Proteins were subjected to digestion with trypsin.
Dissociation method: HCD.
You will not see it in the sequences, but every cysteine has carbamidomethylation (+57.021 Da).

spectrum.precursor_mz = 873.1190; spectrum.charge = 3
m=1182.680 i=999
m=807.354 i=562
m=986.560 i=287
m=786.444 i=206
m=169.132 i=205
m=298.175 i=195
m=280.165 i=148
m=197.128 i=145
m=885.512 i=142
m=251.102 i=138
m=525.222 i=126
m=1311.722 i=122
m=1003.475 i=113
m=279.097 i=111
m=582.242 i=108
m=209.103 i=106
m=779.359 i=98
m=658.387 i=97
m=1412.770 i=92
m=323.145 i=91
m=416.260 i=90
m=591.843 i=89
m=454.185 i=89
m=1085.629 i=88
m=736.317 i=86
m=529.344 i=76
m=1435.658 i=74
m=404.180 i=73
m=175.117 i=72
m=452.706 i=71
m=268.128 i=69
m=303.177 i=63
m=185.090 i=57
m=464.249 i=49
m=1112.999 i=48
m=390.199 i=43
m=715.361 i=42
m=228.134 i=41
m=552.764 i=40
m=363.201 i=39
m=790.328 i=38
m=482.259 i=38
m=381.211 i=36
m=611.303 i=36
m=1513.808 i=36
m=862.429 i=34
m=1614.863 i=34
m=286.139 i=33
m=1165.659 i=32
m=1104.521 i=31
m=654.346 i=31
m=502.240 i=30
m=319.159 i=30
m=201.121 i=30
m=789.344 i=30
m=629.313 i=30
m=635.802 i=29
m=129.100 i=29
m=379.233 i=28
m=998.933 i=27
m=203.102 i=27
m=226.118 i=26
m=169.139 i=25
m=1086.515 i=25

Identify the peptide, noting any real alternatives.
AHNMAGPGAPVTTTEPVTVQEILQR - 99%

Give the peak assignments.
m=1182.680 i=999 y(10)
m=807.354 i=562 b(9)
m=986.560 i=287 y(8)
m=786.444 i=206 y(6)
m=169.132 i=205 internal-PV-CO
m=298.175 i=195 internal-PVT
m=280.165 i=148 internal-PVT-H2O
m=197.128 i=145 internal-PV
m=885.512 i=142 y(7)
m=251.102 i=138 ?
m=525.222 i=126 b(5)
m=1311.722 i=122 y(11)
m=1003.475 i=113 b(11)
m=279.097 i=111 ?
m=582.242 i=108 b(6)
m=209.103 i=106 b(2)
m=779.359 i=98 a(9)
m=658.387 i=97 y(5)
m=1412.770 i=92 y(12)
m=323.145 i=91 b(3)
m=416.260 i=90 y(3)
m=591.843 i=89 y(10)^2+
m=454.185 i=89 b(4)
m=1085.629 i=88 y(9)
m=736.317 i=86 b(8)
m=529.344 i=76 y(4)
m=1435.658 i=74 b(15)
m=404.180 i=73 b(9)^2+
m=175.117 i=72 y(1)
m=452.706 i=71 b(10)^2+
m=268.128 i=69 ?
m=303.177 i=63 y(2)
m=185.090 i=57 internal-TT-H2O
m=464.249 i=49 ?
m=1112.999 i=48 ?
m=390.199 i=43 ?
m=715.361 i=42 ?
m=228.134 i=41 internal-VQ
m=552.764 i=40 b(12)^2+
m=363.201 i=39 ?
m=790.328 i=38 b(9)-NH3
m=482.259 i=38 ?
m=381.211 i=36 ?
m=611.303 i=36 ?
m=1513.808 i=36 y(13)
m=862.429 i=34 ?
m=1614.863 i=34 y(14)
m=286.139 i=33 ?
m=1165.659 i=32 y(10)-NH3
m=1104.521 i=31 b(12)
m=654.346 i=31 internal-PVTVQE
m=502.240 i=30 b(11)^2+
m=319.159 i=30 ?
m=201.121 i=30 internal-VT
m=789.344 i=30 b(9)-H2O
m=629.313 i=30 internal-PVTTTE
m=635.802 i=29 ?
m=129.100 i=29 ?
m=379.233 i=28 ?
m=998.933 i=27 ?
m=203.102 i=27 internal-TT
m=226.118 i=26 internal-AGP
m=169.139 i=25 ?
m=1086.515 i=25 b(12)-H2O

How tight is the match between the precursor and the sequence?
The m/z calculates to 873.1183, so the error is +0.8 ppm.

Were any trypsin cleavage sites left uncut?
Count: 0.

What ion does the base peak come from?
Ion y(10) is the peak at m/z 1182.680: the last 10 residues (PVTVQEILQR), charge 1+.

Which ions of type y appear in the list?
y1, y2, y3, y4, y5, y6, y7, y8, y9, y10, y11, y12, y13 and y14.